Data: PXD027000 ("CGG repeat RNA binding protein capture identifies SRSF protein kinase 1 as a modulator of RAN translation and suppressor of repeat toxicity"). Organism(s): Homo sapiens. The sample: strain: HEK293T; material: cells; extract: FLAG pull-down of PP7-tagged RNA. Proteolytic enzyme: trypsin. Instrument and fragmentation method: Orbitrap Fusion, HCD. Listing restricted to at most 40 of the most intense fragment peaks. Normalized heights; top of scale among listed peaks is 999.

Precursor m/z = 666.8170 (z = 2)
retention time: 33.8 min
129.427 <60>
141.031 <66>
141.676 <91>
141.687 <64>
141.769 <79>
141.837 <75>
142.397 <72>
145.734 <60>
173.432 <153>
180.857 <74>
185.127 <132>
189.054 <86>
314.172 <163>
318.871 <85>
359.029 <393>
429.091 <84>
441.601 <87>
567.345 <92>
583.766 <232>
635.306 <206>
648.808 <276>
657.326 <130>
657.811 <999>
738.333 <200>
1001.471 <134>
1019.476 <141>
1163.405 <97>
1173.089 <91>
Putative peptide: R[Label:13C(6)15N(4)]TEEPDR[Label:13C(6)15N(4)]DER[Label:13C(6)15N(4)], 60%
Measured neutral mass: 1331.619 Da
Fragment ions: 185.127 is y1, 314.172 is y2, 583.766 is y9++, 657.811 is p-H2O++, 738.333 is b6, 1019.476 is b8